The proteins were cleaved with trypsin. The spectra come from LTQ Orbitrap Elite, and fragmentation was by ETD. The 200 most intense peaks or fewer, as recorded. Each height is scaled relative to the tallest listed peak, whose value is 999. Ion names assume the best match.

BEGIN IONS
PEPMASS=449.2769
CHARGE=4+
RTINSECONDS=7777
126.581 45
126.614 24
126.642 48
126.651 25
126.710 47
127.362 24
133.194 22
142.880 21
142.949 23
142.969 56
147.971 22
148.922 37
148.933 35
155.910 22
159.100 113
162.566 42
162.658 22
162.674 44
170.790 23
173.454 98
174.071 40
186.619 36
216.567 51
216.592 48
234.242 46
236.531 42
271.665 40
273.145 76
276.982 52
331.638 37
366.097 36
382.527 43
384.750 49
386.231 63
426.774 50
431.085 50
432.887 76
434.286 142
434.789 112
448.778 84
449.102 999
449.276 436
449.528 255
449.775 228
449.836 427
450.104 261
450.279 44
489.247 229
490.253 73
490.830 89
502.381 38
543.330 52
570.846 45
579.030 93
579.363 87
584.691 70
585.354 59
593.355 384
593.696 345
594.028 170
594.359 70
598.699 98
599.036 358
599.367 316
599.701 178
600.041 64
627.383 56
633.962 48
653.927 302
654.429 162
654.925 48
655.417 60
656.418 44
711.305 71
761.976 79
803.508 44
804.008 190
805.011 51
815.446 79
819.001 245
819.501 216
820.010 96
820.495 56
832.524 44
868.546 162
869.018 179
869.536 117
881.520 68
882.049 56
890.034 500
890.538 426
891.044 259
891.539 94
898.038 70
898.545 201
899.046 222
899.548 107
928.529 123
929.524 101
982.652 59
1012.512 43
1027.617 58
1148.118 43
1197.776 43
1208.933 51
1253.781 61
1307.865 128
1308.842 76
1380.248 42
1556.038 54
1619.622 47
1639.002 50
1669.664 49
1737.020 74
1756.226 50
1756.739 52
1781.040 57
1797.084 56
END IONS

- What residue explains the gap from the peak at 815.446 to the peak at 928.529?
  The two peaks differ by 113.083; this matches leucine or isoleucine (L/I), residue mass 113.084.

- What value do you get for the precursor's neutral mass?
  1793.078 Da, calculated as (m/z − 1.00728) × 4.

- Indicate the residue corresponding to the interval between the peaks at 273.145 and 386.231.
  Observed difference: 113.086. Matching residue: leucine or isoleucine (L/I). Residue mass: 113.084.

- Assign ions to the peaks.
  z1 (159.100), z4^2 (271.665), z2 (273.145), z6^2 (384.750), z3 (386.231), z7^2 (434.286), z7^2 M+1 (434.789), p^4 (449.276), p^4 M+1 (449.528), p^4 M+2 (449.775), c4 (489.247), c4 M+1 (490.253), z8^2 (490.830), c10^2 (570.846), p^3 (598.699), c11^2 (627.383), z11^2 (653.927), z11^2 M+1 (654.429), z11^2 M+2 (654.925), z5 (655.417), z5+1 (656.418), c13^2 (761.976), z13^2 (803.508), c7 (815.446), c14^2 (819.001), c14^2 M+1 (819.501), c14^2 M+2 (820.010), c8 (928.529), c8 M+1 (929.524), c11 (1253.781), z11+1 (1307.865)

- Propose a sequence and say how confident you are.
  * DGIWKPTLVILRINR - very strong

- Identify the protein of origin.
  Actin-related protein 2/3 complex subunit 1A (Arpc1a, Q9R0Q6), residues 83 to 97 (not unique: other genes encoding it, 1).

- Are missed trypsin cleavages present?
  1, C-terminal to R12.